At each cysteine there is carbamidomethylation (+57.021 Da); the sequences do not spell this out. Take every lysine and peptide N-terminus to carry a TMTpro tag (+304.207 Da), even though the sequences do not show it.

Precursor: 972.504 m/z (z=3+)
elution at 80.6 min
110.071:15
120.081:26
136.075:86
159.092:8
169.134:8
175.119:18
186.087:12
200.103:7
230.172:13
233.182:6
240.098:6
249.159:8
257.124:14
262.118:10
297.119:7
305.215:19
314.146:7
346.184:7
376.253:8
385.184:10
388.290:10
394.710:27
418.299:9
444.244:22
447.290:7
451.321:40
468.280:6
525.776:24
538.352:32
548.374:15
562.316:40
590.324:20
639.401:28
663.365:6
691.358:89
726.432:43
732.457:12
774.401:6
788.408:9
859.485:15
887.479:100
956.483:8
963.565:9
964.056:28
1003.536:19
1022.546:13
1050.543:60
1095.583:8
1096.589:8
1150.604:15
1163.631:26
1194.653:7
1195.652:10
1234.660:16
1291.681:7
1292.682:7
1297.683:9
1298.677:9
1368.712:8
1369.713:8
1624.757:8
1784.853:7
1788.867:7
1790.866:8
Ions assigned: 451.321 y1; 538.352 y2; 639.401 y3; 726.432 y4; 1003.536 y6; 1150.604 y7; 1297.683 y8; 1368.712 y9; 376.253 b1; 447.290 b2; 562.316 b3; 691.358 b4; 788.408 b5; 887.479 b6; 1050.543 b7; 1163.631 b8; 1234.660 b9; 1291.681 b10; 663.365 a4; 859.485 a6; 1022.546 a7; 186.087 int. GQ; 200.103 int. QA; 257.124 int. QQ; 262.118 int. FN; 314.146 int. GQQ; 385.184 int. AGQQ; 120.081 immonium F; 136.075 immonium Y; 305.215 whole tag; 1292.682 b10 isotope; 1298.677 y8 isotope; 1369.713 y9 isotope
Peptide matches: {"AADEPVYIAGQQAFFNYSTSK": "99%"}
Modifications: only the fixed ones
Formula: C121[13C]14H201N27[15N]4O40
Calculated mass: 2914.4998 Da
Intensity explained: 69%
Cleavages seen: 18 of 20
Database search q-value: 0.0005
Species: Homo sapiens
Specificity: one end was not made by the enzyme
Order not shown by the fragments: N16-Y17

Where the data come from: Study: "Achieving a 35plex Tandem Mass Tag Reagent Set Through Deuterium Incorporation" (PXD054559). The sample derives from Homo sapiens. Enzyme: trypsin. Spectra were acquired by HCD fragmentation.